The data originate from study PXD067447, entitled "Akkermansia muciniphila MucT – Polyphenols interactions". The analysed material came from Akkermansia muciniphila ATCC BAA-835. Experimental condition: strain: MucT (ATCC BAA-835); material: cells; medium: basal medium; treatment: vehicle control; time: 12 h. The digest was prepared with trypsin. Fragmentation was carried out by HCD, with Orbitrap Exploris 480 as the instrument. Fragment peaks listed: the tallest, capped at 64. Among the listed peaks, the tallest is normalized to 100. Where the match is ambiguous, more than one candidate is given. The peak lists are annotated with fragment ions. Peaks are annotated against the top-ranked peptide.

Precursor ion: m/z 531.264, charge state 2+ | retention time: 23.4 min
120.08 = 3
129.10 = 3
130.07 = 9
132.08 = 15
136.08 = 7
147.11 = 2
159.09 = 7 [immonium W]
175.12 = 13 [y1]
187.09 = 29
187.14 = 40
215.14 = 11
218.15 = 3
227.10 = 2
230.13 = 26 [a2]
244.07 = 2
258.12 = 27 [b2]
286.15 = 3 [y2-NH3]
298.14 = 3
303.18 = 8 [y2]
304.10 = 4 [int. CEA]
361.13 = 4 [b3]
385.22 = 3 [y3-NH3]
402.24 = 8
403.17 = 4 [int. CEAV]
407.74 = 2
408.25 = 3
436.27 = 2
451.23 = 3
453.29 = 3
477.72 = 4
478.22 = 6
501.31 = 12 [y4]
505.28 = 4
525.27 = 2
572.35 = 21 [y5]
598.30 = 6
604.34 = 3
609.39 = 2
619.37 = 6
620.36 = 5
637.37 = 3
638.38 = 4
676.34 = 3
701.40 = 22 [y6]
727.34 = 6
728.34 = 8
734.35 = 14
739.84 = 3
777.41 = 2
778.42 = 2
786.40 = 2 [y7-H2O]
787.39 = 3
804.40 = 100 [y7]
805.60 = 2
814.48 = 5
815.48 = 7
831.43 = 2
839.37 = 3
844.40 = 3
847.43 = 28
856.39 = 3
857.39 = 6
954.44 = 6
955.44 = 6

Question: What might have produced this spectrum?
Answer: AWCEAVVQR
ID confidence: 0.99
Probably co-isolated: KRPAPSPEEFFER (3+, m/z 530.61): y3 451.23, b4 453.29, y4 598.30, b6 637.37, y5 727.34, y6 856.39